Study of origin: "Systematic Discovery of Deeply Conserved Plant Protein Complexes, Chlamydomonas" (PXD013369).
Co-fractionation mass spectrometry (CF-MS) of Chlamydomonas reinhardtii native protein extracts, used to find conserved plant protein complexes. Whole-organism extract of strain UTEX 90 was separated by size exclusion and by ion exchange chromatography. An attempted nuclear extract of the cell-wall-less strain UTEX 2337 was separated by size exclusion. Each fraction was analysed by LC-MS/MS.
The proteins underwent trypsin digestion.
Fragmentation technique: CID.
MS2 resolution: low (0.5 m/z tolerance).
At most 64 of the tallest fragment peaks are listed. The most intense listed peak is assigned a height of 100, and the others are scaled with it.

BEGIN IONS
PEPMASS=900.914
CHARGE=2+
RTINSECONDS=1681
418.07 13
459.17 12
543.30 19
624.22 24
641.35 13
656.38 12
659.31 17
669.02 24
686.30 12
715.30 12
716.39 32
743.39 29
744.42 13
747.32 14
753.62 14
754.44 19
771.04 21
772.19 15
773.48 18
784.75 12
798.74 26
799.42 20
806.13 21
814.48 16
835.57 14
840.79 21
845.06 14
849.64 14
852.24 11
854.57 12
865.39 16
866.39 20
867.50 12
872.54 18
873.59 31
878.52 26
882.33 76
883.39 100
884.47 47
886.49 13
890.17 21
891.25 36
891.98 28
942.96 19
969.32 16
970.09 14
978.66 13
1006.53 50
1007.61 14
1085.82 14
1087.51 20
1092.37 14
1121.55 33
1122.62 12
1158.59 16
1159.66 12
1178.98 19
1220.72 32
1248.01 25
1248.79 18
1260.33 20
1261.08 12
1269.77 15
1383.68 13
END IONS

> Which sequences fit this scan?
* MTNAYVDKMTQEQGGK, almost certain

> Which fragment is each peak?
b4 418.07; y7 747.32; y15(2+) 835.57; y8 878.52; precursor-18(2+) 891.98; y9 1006.53; y9+i 1007.61; y10 1121.55; y10+i 1122.62; y11 1220.72; y12 1383.68

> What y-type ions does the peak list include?
y7, y8, y9, y10, y11, y12 and y15.

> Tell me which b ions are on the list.
b4.

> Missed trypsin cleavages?
Yes; the enzyme missed 1, after K8.